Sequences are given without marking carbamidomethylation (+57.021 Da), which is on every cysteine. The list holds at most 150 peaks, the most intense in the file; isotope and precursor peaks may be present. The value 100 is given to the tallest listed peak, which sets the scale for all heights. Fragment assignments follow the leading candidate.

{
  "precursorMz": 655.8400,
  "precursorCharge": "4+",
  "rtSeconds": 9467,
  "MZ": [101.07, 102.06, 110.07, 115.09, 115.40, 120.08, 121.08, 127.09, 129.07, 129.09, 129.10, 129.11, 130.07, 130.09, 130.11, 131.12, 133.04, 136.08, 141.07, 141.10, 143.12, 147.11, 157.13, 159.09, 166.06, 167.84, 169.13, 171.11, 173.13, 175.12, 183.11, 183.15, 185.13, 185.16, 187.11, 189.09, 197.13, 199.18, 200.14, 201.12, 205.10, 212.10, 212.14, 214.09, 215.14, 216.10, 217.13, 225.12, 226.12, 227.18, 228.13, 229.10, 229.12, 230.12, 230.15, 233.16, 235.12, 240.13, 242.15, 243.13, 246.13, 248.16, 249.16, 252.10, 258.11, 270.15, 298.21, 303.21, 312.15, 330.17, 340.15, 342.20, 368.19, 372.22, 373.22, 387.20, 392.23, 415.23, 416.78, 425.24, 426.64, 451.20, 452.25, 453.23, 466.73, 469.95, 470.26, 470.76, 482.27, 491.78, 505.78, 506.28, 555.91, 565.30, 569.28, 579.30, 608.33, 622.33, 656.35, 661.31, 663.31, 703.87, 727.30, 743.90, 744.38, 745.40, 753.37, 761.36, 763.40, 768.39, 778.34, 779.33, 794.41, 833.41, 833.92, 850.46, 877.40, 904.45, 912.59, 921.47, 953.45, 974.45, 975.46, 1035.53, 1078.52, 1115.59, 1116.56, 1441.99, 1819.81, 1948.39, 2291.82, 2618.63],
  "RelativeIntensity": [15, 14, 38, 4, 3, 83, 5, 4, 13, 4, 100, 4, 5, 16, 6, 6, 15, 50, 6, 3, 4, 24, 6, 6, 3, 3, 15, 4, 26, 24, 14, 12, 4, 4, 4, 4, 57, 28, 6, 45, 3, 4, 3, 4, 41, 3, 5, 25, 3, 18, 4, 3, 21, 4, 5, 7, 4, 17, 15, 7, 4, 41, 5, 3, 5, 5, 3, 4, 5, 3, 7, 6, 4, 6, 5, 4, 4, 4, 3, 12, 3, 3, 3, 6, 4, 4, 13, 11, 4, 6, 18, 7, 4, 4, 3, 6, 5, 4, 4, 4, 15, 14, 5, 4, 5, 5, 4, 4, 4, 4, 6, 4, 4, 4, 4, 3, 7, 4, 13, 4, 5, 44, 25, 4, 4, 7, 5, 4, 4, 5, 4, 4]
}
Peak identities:
y1 +K: 147.11
y2 +T: 248.16
y5 +WND: 663.31
y6 +D: 778.34
y7 +V: 877.40
y8 +P: 974.45
y14^2+: 833.41
b2 +EL: 243.13
y1-H2O: 129.10
y1-NH3: 130.09
y2-H2O: 230.15
y4-H2O^2+: 230.12
y16-NH3^2+: 953.45
b2-H2O: 225.12
b3-H2O: 340.15
b4-H2O: 453.23
a1: 102.06
a2: 215.14
a3: 330.17
internal PVD: 312.15
internal LDI: 342.20
internal PVDWND: 727.30
imm(Q): 101.07
imm(H): 110.07
imm(W): 159.09
y8 isotope: 975.46
ID: ELDILLQEKIESPHPVDWNDTK at M+1 (confidence 90%)
Mods: none; Molecular formula: C117H183N29O39; Theoretical neutral mass: 2618.3228 Da; Protein: ATP-dependent DNA/RNA helicase DHX36 (DHX36, Q9H2U1); Position in protein: 952-973; Observed mass: 2619.331 Da (M+1 peak)

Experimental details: The specimen is from Homo sapiens. The sample: material: fibroblast cells; treatment: interleukin 1-beta; extract: nuclear protein fraction; method: data-dependent LC-MS/MS, Q Exactive, label-free. Cleavage enzyme: trypsin. For these spectra the fragmentation method was HCD.